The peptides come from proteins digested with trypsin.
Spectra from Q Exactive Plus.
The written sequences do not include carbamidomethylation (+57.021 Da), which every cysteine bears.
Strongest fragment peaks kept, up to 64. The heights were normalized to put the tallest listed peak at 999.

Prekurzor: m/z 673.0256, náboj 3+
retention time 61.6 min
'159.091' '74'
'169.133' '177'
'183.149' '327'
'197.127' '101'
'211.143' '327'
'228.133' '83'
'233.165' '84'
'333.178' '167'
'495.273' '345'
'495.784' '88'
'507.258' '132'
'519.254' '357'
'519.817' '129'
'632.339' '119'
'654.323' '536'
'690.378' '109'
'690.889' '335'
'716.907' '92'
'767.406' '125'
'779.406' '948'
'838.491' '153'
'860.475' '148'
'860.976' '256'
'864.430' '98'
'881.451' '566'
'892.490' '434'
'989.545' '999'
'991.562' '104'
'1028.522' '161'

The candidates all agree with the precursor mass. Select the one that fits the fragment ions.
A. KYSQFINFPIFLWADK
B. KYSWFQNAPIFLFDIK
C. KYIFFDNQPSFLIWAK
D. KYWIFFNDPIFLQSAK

A; KYSQFINFPIFLWADK. Matching b and y ions: 12 for A, 0 for B, 0 for C and 0 for D.

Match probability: 99%
Assignments: 989.545 (y8), 779.406 (y6), 881.451 (b7), 654.323 (b5), 892.490 (y7), 519.254 (y4), 495.273 (y8^2), 211.143 (int PI), 183.149 (int PI-CO), 333.178 (y3), 1028.522 (b8), 507.258 (b4), 767.406 (b6), 632.339 (y5), 864.430 (b7-NH3), 228.133 (int IN), 159.091 (Imm-W)